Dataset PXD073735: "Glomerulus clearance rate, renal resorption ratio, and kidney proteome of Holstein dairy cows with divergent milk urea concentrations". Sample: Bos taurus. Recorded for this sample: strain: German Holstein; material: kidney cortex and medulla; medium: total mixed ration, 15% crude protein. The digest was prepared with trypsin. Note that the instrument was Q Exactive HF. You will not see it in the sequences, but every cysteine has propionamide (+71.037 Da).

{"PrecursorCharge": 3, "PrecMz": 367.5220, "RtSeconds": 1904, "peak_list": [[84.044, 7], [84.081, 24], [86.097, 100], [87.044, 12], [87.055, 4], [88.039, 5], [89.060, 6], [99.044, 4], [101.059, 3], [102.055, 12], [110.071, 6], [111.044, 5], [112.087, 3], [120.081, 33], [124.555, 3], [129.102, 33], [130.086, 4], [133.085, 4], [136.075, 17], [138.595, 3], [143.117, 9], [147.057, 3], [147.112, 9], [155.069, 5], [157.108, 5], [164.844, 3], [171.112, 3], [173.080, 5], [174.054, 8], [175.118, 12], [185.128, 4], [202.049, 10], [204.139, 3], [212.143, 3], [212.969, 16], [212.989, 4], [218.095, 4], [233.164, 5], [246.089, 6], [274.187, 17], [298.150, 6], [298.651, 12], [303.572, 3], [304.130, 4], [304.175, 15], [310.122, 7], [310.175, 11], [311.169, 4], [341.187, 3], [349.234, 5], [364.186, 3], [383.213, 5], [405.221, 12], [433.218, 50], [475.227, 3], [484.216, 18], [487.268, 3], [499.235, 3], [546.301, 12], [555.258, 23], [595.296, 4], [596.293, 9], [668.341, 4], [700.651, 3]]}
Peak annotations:
84.044 immonium E-18
84.081 immonium K-17
86.097 immonium L/I
102.055 immonium E
112.087 immonium R-17
120.081 immonium F
129.102 y1-18
130.086 y1-17
136.075 immonium Y
147.112 y1
185.128 internal IA
218.095 internal AC-28
246.089 internal AC
304.175 b2
310.175 y2
405.221 a3
433.218 b3
484.216 y3
546.301 b4
555.258 y4
668.341 y5
Call: RFEIACYK
Reliability: 99%
Could also be: none
Share of listed intensity explained: 62%
Precursor neutral mass: 1099.544 Da
Order not shown by the fragments: R1-F2